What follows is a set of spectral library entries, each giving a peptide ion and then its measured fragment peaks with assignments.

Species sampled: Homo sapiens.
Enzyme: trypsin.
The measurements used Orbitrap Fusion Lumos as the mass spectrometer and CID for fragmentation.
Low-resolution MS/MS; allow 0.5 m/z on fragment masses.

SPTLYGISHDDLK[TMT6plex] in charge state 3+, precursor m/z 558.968
[185.1,6] "b2"
[219.2,13]
[230.2,18]
[268.1,7] "b3-H2O"
[302.1,5]
[320.1,12]
[321.2,9]
[353.0,5] "y7+++"
[363.1,7]
[376.2,27] "y1"
[381.2,10] "b4-H2O"
[398.9,20]
[399.8,8]
[428.8,17] "y5++"
[433.2,6]
[440.4,5]
[449.8,29]
[472.4,24] "y6++ or y2-NH3"
[475.4,7]
[478.8,9] "b9++"
[484.1,81]
[484.8,29]
[485.5,6]
[489.4,15] "y2"
[491.7,66]
[492.6,10]
[493.4,27]
[497.6,5]
[523.3,5]
[524.1,6]
[526.4,14]
[528.0,8]
[528.8,14] "y7++"
[530.1,20] "y12+++"
[538.2,6]
[540.6,42]
[541.2,57]
[542.5,8]
[544.2,6] "b5-H2O"
[547.1,7]
[548.1,15]
[549.9,23]
[550.8,15]
[553.0,27] "precursor-H2O+++"
[593.6,7]
[594.2,5]
[621.4,7]
[622.6,9]
[638.8,100] "y9++"
[639.5,45]
[641.5,9] "b12-H2O++"
[650.4,13] "b12++"
[695.3,18] "y10++"
[695.9,11]
[696.6,6]
[719.4,10] "y4"
[720.4,5] "y4 isotope"
[737.1,11]
[746.0,49] "y11++"
[796.4,16]
[797.5,26]
[798.4,11]
[898.5,37]
[899.5,7]
Estimated confidence: 0.99

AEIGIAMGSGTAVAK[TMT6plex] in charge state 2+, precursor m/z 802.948
[376.2,53] "y1"
[447.3,100] "y2"
[448.2,5] "y2 isotope"
[456.3,8] "a5"
[466.1,8] "b5-H2O"
[484.2,10] "b5"
[527.3,6] "a6"
[546.4,71] "y3"
[547.4,7] "y3 isotope"
[555.3,23] "b6"
[573.3,7]
[617.4,36] "y4"
[637.5,5] "y12-H2O++"
[646.3,9] "y12++"
[658.3,8] "a7"
[668.3,7] "b7-H2O"
[684.7,6]
[686.3,35] "b7"
[687.4,10] "b7 isotope"
[703.0,22] "y13++"
[717.5,5]
[718.5,22] "y5"
[725.3,7] "b8-H2O"
[736.7,6]
[743.3,18] "b8"
[749.2,6]
[767.4,6] "y14++"
[768.0,7]
[770.6,6]
[771.7,6]
[775.5,56] "y6"
[776.4,11] "y6 isotope"
[785.0,34]
[787.7,6]
[794.1,66] "precursor-H2O++"
[812.4,9] "b9-H2O"
[830.4,23] "b9"
[831.4,6] "b9 isotope"
[862.5,36] "y7"
[863.6,8] "y7 isotope"
[869.4,10] "b10-H2O"
[887.4,7] "b10"
[901.5,10] "y8-H2O"
[919.6,79] "y8"
[920.4,16] "y8 isotope"
[970.5,12] "b11-H2O"
[988.5,19] "b11"
[1032.6,6] "y9-H2O"
[1041.5,28] "b12-H2O"
[1042.5,7]
[1050.5,51] "y9"
[1051.6,10] "y9 isotope"
[1059.5,35] "b12"
[1060.6,6] "b12 isotope"
[1103.6,9] "y10-H2O"
[1121.6,65] "y10"
[1122.6,10] "y10 isotope"
[1140.5,23] "b13-H2O"
[1141.6,8]
[1158.6,64] "b13"
[1159.6,14] "b13 isotope"
[1211.6,18] "b14-H2O"
[1229.7,38] "b14"
[1230.7,8] "b14 isotope"
Estimated confidence: 0.99

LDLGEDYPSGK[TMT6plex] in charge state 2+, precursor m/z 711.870
[376.2,3] "y1"
[399.1,1]
[415.1,3]
[433.3,4] "y2"
[494.1,1]
[496.0,1]
[510.2,2]
[512.4,1]
[520.3,5] "y3"
[528.2,6] "b5"
[530.2,1]
[541.4,2] "y8++"
[553.1,1]
[560.2,2]
[578.2,3]
[588.9,1]
[593.3,1]
[597.9,19] "y9++"
[599.3,2]
[604.0,2]
[607.5,1]
[616.6,4]
[617.4,100] "y4"
[618.3,12] "y4 isotope"
[619.2,1]
[625.2,5] "b6-H2O"
[630.4,2]
[643.2,8] "b6"
[644.4,3] "b6 isotope"
[653.3,4]
[657.0,1]
[661.8,1]
[675.2,5]
[676.2,2]
[677.1,1]
[680.1,1]
[684.3,1]
[691.4,1]
[693.4,4]
[694.2,3]
[695.0,1]
[695.7,1]
[699.6,2]
[702.8,5] "precursor-H2O++"
[703.5,2]
[760.3,1]
[761.3,2]
[764.4,1]
[770.3,1]
[778.3,3] "a7"
[780.4,17] "y5"
[781.4,2] "y5 isotope"
[782.5,2]
[788.3,10] "b7-H2O"
[789.2,2] "b7-H2O isotope"
[806.3,45] "b7"
[807.2,9] "b7 isotope"
[870.3,1]
[895.4,14] "y6"
[896.5,2] "y6 isotope"
[990.4,1]
[1024.5,3] "y7"
[1081.5,5] "y8"
[1142.4,1]
Estimated confidence: 0.99